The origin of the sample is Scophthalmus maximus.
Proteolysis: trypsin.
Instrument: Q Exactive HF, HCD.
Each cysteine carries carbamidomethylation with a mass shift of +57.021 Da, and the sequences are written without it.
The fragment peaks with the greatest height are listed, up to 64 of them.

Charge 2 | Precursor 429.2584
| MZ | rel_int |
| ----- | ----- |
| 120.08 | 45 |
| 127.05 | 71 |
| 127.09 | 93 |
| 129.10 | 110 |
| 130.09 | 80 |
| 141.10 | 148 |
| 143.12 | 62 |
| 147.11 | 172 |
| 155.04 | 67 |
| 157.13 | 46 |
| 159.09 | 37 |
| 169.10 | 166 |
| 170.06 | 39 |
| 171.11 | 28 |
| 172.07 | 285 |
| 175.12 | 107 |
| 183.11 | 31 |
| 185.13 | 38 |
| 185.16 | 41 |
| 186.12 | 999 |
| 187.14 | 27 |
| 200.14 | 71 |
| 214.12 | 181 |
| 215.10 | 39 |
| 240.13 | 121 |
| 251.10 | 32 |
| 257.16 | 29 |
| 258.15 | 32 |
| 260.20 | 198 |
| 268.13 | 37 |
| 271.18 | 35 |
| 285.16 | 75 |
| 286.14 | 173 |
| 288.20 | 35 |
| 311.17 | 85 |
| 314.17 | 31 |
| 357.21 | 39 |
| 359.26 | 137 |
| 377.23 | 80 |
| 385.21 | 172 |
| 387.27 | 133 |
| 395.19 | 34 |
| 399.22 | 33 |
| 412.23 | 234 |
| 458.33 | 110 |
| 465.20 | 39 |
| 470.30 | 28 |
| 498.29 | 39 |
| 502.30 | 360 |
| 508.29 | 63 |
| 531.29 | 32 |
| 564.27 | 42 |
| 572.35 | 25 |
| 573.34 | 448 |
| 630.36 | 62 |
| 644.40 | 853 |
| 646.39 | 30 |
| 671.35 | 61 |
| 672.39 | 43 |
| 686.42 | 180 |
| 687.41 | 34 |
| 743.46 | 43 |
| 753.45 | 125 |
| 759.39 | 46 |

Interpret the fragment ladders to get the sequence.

The uncharged mass of the precursor at m/z 429.2584 (2+) is 856.502 Da.

y ladder as read from the C-terminus, with water plus a proton (19.018) as the base:
y1 147.11: +128.09 = K
y2 260.20: +113.09 = L/I
y3 359.26: +99.06 = V
y4 458.33: +99.07 = V
y? 644.40: +186.07 = a gap, perhaps W, or A + D, or E + G
Gap between the last y ion and the whole peptide (MH+): 213.11 = a gap, perhaps G + R, or N + V

Reading from the N-terminal end, the b series starts at a proton (1.007):
b2 214.12: +213.11 = a gap, perhaps G + R, or N + V
b3 285.16: +71.04 = A

Across the two ladders, b 285.16 to the complement of y 458.33: 115.03 = D

Reading, N- to C-terminus: (213.11 Da)ADVVLK (unresolved stretches are given as masses). Any L could be I.

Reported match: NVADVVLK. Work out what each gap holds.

213.11 Da is NV, whose residues add up to 213.111.
Calculated mass 856.502 Da; observed 856.502 Da.

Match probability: 99%
Marked peaks:
* 129.10 = y1-H2O
* 130.09 = y1-NH3
* 147.11 = y1
* 186.12 = a2
* 214.12 = b2
* 257.16 = a3
* 260.20 = y2
* 268.13 = b3-NH3
* 285.16 = b3
* 286.14 = internal VAD
* 314.17 = internal DVV
* 359.26 = y3
* 385.21 = internal VADV
* 458.33 = y4
* 644.40 = y6